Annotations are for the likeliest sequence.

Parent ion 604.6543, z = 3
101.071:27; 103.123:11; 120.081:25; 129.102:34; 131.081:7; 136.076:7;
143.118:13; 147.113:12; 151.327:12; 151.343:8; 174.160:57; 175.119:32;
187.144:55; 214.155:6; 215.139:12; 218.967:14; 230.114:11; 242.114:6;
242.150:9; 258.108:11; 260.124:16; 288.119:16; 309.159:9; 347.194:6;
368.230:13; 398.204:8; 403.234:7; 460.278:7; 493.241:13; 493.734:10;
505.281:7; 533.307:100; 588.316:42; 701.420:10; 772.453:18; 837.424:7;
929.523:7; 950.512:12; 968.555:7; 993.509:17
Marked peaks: 147.113 [y1]; 347.194 [y3]; 460.278 [y4]; 701.420 [y6]; 772.453 [y7]; 288.119 [b2]; 129.102 [y1-H2O]; 131.081 [a1]; 260.124 [a2]; 101.071 [Imm-Q]
First choice: [Carbamidomethyl]-TEPTAQQNLALQLAEK
Estimated confidence: 0.25
Competing matches: TE[Carbamidomethyl]PTAQQNLALQLAEK (confidence 0.15); something unlisted (confidence 0.60)

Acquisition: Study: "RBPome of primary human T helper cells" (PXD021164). Sample: Homo sapiens. The study maps RNA-binding proteins (the RBPome) of primary T helper cells by UV crosslinking followed by oligo-dT RNA interactome capture and orthogonal organic phase separation. This human RNA interactome capture subset compares UV-crosslinked with non-crosslinked CD4+ T cell blasts cultured under TH0 conditions from separate donors, plus one induced regulatory T cell sample. The proteins were cleaved with trypsin. Instrument used: Q Exactive HF. Fragmentation used: HCD.